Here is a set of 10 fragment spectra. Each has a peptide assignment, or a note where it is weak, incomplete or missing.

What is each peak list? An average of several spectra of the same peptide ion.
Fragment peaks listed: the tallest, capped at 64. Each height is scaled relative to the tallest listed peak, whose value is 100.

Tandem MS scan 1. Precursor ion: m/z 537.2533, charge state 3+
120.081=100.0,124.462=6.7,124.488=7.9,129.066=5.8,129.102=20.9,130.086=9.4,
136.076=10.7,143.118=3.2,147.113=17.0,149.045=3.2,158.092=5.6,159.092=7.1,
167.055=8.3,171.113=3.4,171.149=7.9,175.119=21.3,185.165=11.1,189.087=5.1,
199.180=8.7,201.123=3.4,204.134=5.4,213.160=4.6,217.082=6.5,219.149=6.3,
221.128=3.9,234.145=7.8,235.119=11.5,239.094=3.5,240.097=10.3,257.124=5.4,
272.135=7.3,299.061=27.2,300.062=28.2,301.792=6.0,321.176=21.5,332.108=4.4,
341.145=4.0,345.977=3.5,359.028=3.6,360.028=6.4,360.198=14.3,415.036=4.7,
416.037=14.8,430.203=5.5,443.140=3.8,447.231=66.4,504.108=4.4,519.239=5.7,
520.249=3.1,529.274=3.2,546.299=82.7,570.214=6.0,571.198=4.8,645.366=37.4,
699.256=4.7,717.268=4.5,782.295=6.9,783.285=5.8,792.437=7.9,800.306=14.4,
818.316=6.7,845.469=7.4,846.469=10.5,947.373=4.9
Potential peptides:
1. QQTDDETFVVSANR (0.99)
Calculated monoisotopic mass: 1608.7380 Da
Explained intensity: 56%
Peak annotations:
120.081 imm. F
546.299 y5
447.231 y4
645.366 y6
175.119 y1
800.306 b7-H2O
360.198 y3
240.097 b2-NH3
792.437 y7
272.135 y2-NH3
818.316 b7
217.082 internal-TD
570.214 b5-H2O
158.092 y1-NH3
430.203 y4-NH3
257.124 b2
189.087 internal-TD-CO
947.373 b8-H2O
571.198 b5-NH3
699.256 b6-H2O
717.268 b6
332.108 internal-TDD
341.145 b3-NH3
529.274 y5-NH3

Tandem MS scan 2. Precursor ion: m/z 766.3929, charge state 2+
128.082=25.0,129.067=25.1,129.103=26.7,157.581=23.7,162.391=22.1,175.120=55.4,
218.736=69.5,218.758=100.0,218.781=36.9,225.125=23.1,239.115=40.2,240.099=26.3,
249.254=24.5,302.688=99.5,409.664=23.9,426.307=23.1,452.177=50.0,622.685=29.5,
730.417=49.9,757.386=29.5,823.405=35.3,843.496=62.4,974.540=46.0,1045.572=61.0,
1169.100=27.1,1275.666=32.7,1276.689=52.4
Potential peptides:
1. QQTEAMIEEIIAR (0.99)
Calculated monoisotopic mass: 1530.7712 Da
Explained intensity: 36%
Peak annotations:
843.496 y7
1045.572 y9
175.120 y1
730.417 y6
974.540 y8
239.115 b2-H2O
1275.666 y11
757.386 parent-H2O++
240.099 b2-NH3

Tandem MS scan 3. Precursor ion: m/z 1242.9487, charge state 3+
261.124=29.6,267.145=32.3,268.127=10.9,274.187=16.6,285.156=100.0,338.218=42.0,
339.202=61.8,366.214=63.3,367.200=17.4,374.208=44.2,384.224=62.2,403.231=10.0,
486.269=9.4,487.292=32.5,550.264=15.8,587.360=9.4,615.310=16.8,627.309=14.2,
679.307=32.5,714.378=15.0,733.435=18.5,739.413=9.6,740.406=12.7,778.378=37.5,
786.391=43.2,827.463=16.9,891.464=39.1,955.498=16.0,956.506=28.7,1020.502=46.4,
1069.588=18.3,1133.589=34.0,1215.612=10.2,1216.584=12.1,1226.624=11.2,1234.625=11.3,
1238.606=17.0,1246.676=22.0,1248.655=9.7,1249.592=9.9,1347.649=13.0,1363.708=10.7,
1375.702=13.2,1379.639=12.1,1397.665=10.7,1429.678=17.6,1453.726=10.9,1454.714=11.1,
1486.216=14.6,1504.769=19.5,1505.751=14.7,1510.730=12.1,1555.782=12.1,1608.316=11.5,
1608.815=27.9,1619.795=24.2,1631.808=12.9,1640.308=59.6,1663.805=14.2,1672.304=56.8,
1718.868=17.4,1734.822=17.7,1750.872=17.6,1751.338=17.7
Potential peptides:
1. QVGVPYIIVFLNKC[+57.0215]DM[+15.9949]VDDEELLELVEM[+15.9949]EVR (0.99)
Calculated monoisotopic mass: 3725.8242 Da
Explained intensity: 70%
Peak annotations:
285.156 b3
366.214 b4-H2O
384.224 b4
1640.308 y27-CH4SO++
1672.304 y27++
1020.502 y8
374.208 internal-PYI
891.464 y7
778.378 y6
1133.589 y9
487.292 internal-PYII
679.307 y5
267.145 b3-H2O
261.124 internal-PY
956.506 y8-CH4SO
1619.795 y13
1246.676 y10
1504.769 y12
733.435 internal-PYIIVF
1069.588 y9-CH4SO
1734.822 y14
367.200 b4-NH3
827.463 y7-CH4SO
615.310 y5-CH4SO
274.187 y2
550.264 y4
714.378 y6-CH4SO
1505.751 y12 isotope
1663.805 y27-NH3++
627.309 b6-NH3
1375.702 y11
1347.649 y22-CH4SO++
740.406 b7-NH3
1555.782 y13-CH4SO
1379.639 y22++
268.127 b3-NH3
403.231 y3
739.413 b7-H2O
486.269 y4-CH4SO

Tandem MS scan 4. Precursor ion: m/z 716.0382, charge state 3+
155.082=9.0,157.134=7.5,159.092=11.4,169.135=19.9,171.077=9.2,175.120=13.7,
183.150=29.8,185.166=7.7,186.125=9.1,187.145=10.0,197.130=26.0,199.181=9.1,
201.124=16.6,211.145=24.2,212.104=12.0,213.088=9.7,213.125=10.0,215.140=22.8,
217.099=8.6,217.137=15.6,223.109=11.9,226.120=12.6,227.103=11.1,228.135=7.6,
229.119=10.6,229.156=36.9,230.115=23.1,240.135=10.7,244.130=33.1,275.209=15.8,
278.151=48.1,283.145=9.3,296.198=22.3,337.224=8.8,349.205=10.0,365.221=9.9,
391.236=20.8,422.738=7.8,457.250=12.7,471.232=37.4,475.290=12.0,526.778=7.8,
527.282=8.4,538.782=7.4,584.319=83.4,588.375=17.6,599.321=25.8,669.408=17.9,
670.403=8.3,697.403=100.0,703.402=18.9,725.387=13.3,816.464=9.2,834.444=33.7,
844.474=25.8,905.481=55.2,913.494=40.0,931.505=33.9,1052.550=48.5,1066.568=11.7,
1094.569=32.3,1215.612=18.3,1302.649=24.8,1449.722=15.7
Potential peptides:
1. RAGADLIFSYFAMDLAEKK (0.99)
Calculated monoisotopic mass: 2145.0929 Da
Explained intensity: 56%
Peak annotations:
697.403 b7
584.319 b6
905.481 y8
1052.550 y9
913.494 b9-H2O
471.232 b5
931.505 b9
834.444 y7
1094.569 b10
844.474 b8
1302.649 y11
703.402 y6
1215.612 y10
669.408 a7
588.375 y5
201.124 internal-DL-CO
275.209 y2
1449.722 y12
457.250 b9-H2O++
475.290 y4
1066.568 a10
229.119 internal-DL
349.205 b7++
527.282 y9++ isotope
670.403 a7 isotope
422.738 b8++
526.778 y9++
538.782 b10-H2O++

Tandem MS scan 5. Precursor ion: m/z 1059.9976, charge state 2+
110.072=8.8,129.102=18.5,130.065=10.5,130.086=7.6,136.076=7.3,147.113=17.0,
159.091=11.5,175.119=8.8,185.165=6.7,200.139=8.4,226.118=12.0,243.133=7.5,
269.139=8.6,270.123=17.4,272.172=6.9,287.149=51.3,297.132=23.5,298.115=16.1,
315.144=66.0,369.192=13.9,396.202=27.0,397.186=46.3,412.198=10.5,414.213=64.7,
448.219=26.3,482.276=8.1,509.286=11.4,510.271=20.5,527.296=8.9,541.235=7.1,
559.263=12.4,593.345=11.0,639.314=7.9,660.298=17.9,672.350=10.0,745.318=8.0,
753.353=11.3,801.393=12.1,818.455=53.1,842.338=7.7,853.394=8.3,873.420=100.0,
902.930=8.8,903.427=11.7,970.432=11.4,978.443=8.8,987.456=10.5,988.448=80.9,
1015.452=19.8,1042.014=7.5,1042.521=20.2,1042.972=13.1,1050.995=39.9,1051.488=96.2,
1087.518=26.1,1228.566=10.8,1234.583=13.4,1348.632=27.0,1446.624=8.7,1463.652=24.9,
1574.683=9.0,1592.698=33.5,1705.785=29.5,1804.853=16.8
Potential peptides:
1. QWVIEDNFVN[+0.9840]GRPDWDK (0.99)
Calculated monoisotopic mass: 2117.9807 Da
Explained intensity: 79%
Species: Escherichia coli
Peak annotations:
873.420 y7
1051.488 parent-NH3++
988.448 y8
315.144 b2
414.213 b3
287.149 a2
397.186 b3-NH3
1050.995 parent-H2O++
1592.698 y13
1705.785 y14
1348.632 y11
396.202 b3-H2O
448.219 y3
1087.518 y9
1463.652 y12
297.132 b2-H2O
510.271 b4-NH3
1015.452 b8-NH3
129.102 y1-H2O
660.298 y5
147.113 y1
1804.853 y15
298.115 b2-NH3
369.192 internal-RPD
1234.583 y10
903.427 y15++ isotope
159.091 imm. W
970.432 y8-H2O
509.286 b4-H2O
753.353 b6-H2O
1228.566 b10-H2O
987.456 y16-NH3++
1574.683 y13-H2O
527.296 b4
902.930 y15++
1446.624 y12-NH3
853.394 y14++
639.314 b5-NH3
130.086 y1-NH3
243.133 internal-IE

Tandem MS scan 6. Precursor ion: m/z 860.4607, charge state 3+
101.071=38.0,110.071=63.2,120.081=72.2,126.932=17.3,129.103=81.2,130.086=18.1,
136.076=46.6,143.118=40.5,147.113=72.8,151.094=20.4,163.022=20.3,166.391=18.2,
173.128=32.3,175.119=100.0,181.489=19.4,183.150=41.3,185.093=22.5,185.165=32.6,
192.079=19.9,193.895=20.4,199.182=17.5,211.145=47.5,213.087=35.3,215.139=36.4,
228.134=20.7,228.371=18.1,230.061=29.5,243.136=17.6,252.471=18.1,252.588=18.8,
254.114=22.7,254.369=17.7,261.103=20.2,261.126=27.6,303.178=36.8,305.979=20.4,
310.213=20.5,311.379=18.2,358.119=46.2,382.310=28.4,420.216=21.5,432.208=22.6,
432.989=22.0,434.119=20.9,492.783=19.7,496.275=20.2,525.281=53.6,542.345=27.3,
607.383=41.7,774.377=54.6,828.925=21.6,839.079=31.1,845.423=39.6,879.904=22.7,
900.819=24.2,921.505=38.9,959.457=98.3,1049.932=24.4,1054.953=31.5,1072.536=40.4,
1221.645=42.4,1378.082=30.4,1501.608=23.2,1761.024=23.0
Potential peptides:
1. PLSPLVN[+0.9840]AGAIATTSLINAENVEQR (0.90)
Calculated monoisotopic mass: 2578.3602 Da
Explained intensity: 27%
Species: Escherichia coli
Peak annotations:
175.119 y1
959.457 y8
774.377 y6
211.145 b2
607.383 b6
183.150 a2
1072.536 y9
921.505 b10
101.071 imm. Q
303.178 y2
310.213 internal-PLV
496.275 internal-PLVN[+0.9840]A

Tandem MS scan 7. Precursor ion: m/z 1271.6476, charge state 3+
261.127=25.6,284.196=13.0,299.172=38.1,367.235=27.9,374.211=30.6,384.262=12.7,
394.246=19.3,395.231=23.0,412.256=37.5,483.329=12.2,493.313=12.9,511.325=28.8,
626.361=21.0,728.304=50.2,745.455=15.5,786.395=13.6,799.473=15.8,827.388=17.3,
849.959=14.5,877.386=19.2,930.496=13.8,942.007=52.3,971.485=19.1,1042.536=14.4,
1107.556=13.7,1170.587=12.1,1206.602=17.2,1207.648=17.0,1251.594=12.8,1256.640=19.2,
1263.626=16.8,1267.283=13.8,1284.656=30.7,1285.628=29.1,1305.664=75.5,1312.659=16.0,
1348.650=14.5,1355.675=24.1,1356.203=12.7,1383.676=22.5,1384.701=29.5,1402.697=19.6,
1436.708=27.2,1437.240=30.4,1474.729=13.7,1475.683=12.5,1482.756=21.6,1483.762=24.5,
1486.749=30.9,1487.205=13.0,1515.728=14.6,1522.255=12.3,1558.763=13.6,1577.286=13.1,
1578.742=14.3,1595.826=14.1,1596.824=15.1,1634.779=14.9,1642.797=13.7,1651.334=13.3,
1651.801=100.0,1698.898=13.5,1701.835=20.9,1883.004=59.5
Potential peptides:
1. QLGLVPQEFNFNPFETVQQIVVN[+0.9840]QAGYYGVERK (0.60)
2. QLGLVPQEFN[+0.9840]FNPFETVQQIVVNQAGYYGVERK (0.15)
3. QLGLVPQEFNFN[+0.9840]PFETVQQIVVNQAGYYGVERK (0.10)
Species: Escherichia coli
Peak annotations for the first candidate:
1651.801 y28++
299.172 b3
412.256 b4
1384.701 y12
1285.628 y11
511.325 b5
367.235 internal-GLVP
1483.762 y13
395.231 b4-NH3
394.246 b4-H2O
1256.640 b11-NH3
971.485 y8
1596.824 y14
1042.536 y9
1642.797 y28-H2O++
1474.729 y25++
284.196 internal-LGL
493.313 b5-H2O
384.262 a4
483.329 a5
1170.587 y10

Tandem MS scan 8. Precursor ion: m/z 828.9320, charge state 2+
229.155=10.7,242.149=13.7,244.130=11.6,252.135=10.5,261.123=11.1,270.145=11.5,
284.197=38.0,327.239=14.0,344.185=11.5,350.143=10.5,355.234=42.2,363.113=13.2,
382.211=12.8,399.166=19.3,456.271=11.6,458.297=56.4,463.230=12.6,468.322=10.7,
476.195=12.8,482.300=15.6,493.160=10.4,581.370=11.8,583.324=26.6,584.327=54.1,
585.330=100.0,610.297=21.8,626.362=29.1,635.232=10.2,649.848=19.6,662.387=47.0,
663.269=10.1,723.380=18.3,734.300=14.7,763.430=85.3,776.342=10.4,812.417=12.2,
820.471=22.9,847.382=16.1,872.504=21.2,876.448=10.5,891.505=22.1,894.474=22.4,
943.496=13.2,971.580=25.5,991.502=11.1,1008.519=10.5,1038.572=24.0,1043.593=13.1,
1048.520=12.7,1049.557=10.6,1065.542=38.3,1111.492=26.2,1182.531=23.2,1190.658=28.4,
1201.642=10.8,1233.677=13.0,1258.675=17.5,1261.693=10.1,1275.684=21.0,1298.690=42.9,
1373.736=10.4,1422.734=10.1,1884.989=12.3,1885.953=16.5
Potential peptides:
1. PWDMGVVFVPPISGR (0.90)
Calculated monoisotopic mass: 1655.8494 Da
Explained intensity: 9%
Species: Escherichia coli
Peak annotations:
626.362 y6
971.580 y9
872.504 y8
399.166 b3
1258.675 y12
1373.736 y13

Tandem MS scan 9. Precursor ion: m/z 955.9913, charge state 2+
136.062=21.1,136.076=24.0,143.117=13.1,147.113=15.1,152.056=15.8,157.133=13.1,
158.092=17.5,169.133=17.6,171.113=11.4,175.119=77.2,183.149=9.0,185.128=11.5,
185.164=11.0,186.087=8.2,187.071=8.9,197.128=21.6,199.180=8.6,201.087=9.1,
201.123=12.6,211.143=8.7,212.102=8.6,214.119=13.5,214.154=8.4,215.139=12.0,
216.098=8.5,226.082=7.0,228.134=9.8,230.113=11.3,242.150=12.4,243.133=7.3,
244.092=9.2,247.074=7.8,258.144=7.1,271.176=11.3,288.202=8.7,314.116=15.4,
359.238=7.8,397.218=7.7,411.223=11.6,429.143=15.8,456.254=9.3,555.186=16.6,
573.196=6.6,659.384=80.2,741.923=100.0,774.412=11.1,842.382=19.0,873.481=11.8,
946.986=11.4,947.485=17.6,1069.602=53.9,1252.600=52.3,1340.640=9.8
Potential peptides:
1. Q[-17.0265]AMDSGLRPVVDSVNAIR (0.99)
Calculated monoisotopic mass: 1909.9680 Da
Explained intensity: 73%
Species: Escherichia coli
Peak annotations:
741.923 y14++
659.384 y6
175.119 y1
1069.602 y10
1252.600 b12
197.128 internal-PV
842.382 b8
169.133 internal-PV-CO
947.485 parent-NH3++
158.092 y1-NH3
555.186 b6-H2O
429.143 b4
314.116 b3
214.119 internal-VN
143.117 internal-GL-CO
157.133 internal-AI-CO
873.481 y8
411.223 internal-PVVD
185.128 internal-AI
946.986 parent-H2O++
171.113 internal-GL
271.176 y2-NH3
774.412 y7
456.254 y4-NH3
288.202 y2
186.087 internal-NA
359.238 y3
247.074 internal-MD
258.144 internal-SGL
573.196 b6

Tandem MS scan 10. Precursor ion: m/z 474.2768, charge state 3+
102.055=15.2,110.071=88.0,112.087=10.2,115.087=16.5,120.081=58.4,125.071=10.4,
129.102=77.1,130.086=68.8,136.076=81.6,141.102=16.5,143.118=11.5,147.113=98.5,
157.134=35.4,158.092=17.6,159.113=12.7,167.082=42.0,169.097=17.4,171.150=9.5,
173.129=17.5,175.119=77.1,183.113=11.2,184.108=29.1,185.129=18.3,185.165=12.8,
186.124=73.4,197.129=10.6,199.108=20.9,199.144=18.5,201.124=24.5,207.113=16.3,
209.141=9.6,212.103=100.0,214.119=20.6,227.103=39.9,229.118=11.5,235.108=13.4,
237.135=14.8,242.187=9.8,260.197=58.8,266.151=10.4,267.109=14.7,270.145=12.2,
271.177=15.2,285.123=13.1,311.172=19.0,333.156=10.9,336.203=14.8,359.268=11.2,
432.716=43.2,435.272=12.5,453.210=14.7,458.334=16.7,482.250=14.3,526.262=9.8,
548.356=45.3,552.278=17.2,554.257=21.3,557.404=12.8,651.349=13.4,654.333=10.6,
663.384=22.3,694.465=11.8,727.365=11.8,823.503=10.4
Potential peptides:
1. PNVTSVEHVVVLK (0.99)
Calculated monoisotopic mass: 1419.8086 Da
Explained intensity: 43%
Species: Escherichia coli
Peak annotations:
212.103 b2
147.113 y1
110.071 imm. H
129.102 y1-H2O
130.086 y1-NH3
260.197 y2
432.716 b8++
184.108 a2
311.172 b3
458.334 y4
102.055 imm. E
336.203 internal-HVV
453.210 internal-SVEH
482.250 b9++
557.404 y5
435.272 internal-HVVV
694.465 y6
727.365 b7
359.268 y3
823.503 y7
242.187 y2-H2O

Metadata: The specimen is from Escherichia coli. The experiment used HCD for fragmentation.